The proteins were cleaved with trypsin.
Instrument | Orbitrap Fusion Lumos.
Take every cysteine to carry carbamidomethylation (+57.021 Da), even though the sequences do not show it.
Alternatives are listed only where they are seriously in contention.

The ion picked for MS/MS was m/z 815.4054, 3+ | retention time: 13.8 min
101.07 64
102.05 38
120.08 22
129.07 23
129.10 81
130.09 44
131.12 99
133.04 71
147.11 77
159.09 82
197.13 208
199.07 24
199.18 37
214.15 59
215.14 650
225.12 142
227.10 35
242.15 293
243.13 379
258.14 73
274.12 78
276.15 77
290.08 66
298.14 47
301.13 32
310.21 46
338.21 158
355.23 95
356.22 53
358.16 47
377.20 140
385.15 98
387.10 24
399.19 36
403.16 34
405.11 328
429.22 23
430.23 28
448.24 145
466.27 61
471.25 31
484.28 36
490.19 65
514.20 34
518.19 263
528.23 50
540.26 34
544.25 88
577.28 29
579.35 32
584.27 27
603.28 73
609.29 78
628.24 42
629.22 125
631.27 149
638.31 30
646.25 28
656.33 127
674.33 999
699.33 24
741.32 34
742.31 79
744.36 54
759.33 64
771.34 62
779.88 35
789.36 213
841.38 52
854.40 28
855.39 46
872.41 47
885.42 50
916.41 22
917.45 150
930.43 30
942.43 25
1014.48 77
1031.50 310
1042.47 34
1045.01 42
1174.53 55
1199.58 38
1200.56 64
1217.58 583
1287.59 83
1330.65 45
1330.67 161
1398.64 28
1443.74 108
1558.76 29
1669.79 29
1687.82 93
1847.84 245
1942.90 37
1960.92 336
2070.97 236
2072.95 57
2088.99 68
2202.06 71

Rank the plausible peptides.
ELLQLCEDLIWNKDPEATEK, almost certain

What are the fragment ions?
147.11 (y1), 276.15 (y2), 377.20 (y3), 448.24 (y4), 577.28 (y5), 674.33 (y6), 789.36 (y7), 917.45 (y8), 1031.50 (y9), 1217.58 (y10), 609.29 (y10++), 1330.67 (y11), 1443.74 (y12), 1558.76 (y13), 779.88 (y13++), 1687.82 (y14), 1847.84 (y15), 1960.92 (y16), 2088.99 (y17), 2202.06 (y18), 243.13 (b2), 356.22 (b3), 484.28 (b4), 129.10 (y1-H2O), 130.09 (y1-NH3), 258.14 (y2-H2O), 430.23 (y4-H2O), 656.33 (y6-H2O), 771.34 (y7-H2O), 1014.48 (y9-NH3), 1669.79 (y14-H2O), 1942.90 (y16-H2O), 2070.97 (y17-H2O), 225.12 (b2-H2O), 338.21 (b3-H2O), 466.27 (b4-H2O), 579.35 (b5-H2O), 102.05 (a1), 215.14 (a2), 214.15 (int LQ-CO), 227.10 (int PE), 242.15 (int LQ), 274.12 (int LC), 290.08 (int CE), 298.14 (int PEA), 301.13 (int WN), 355.23 (int LLQ), 358.16 (int EDL), 385.15 (int LCE-H2O), 387.10 (int CED-H2O), 399.19 (int PEAT), 403.16 (int LCE), 405.11 (int CED), 429.22 (int WNK), 471.25 (int EDLI), 518.19 (int LCED), 528.23 (int PEATE), 544.25 (int WNKD), 101.07 (Imm-Q), 133.04 (Imm-C(cam)), 159.09 (Imm-W)

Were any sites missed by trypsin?
1 in total, after K13.